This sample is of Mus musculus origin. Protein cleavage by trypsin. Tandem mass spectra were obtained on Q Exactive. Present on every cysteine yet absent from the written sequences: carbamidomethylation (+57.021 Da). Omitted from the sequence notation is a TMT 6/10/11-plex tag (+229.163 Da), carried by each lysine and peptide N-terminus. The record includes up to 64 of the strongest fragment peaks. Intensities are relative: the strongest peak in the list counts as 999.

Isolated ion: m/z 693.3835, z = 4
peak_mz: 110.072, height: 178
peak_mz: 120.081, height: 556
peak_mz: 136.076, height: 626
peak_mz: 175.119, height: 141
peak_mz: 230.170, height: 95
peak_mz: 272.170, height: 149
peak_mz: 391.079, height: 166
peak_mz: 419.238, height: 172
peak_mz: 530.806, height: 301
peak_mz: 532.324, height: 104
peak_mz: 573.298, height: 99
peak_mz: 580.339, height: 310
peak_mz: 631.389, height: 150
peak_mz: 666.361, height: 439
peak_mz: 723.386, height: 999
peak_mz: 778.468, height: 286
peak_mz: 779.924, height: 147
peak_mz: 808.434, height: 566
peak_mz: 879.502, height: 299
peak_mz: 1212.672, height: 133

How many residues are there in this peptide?
21 residues long.

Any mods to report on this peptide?
No modification to report.

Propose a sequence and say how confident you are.
KDTDAAVGDNIGYITFVLFPR
Probability correct: 0.99

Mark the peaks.
mz,ion
120.081,imm F
136.076,imm Y
175.119,y1
230.170,cleaved tag
272.170,y2
419.238,y3
530.806,b6(2+)
532.324,y4
580.339,b7(2+)
631.389,y5
666.361,b9(2+)
723.386,b10(2+)
778.468,y6
779.924,b11(2+)
808.434,b12(2+)
879.502,y7
1212.672,y10